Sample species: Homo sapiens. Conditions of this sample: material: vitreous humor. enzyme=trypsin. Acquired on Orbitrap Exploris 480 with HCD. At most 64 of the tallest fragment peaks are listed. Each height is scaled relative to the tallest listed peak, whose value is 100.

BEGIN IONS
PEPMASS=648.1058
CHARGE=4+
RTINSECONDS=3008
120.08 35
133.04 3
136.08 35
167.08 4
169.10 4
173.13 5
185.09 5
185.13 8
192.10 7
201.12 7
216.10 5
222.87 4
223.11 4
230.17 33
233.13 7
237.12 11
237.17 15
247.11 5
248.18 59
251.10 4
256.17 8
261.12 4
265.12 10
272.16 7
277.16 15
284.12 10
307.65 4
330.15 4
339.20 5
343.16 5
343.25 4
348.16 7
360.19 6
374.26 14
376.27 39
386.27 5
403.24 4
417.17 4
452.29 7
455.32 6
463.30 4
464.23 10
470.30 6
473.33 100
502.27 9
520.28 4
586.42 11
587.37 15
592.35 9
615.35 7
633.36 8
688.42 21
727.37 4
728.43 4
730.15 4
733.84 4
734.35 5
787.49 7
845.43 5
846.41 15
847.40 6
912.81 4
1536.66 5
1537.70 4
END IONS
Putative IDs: {"YTIAALLSPYSYSTTAVVTNPK(tmt)": "90%"}
Precursor error: +0.0 ppm; Matched intensity: 58%; Cleavages seen: 8 of 21; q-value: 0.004; Protein: Transthyretin (TTR, P02766); Residues: 125-146
Peak assignments:
  136.08 immonium Y
  167.08 int. SP-H2O
  173.13 int. LS-CO
  185.09 int. SP
  185.13 int. IA
  201.12 int. LS
  216.10 int. TN
  223.11 int. YS-CO
  230.17 whole tag
  233.13 int. PY-CO
  237.12 a2
  237.17 y2^2+
  247.11 b2-H2O
  251.10 int. YS
  256.17 int. IAA
  261.12 int. PY
  265.12 b2
  272.16 int. TAV
  330.15 int. SPY-H2O
  348.16 int. SPY
  360.19 b3-H2O
  376.27 y1
  473.33 y2
  502.27 b5-H2O
  520.28 b5
  587.37 y3
  615.35 b6-H2O
  633.36 b6
  688.42 y4
  728.43 b7-H2O
  787.49 y5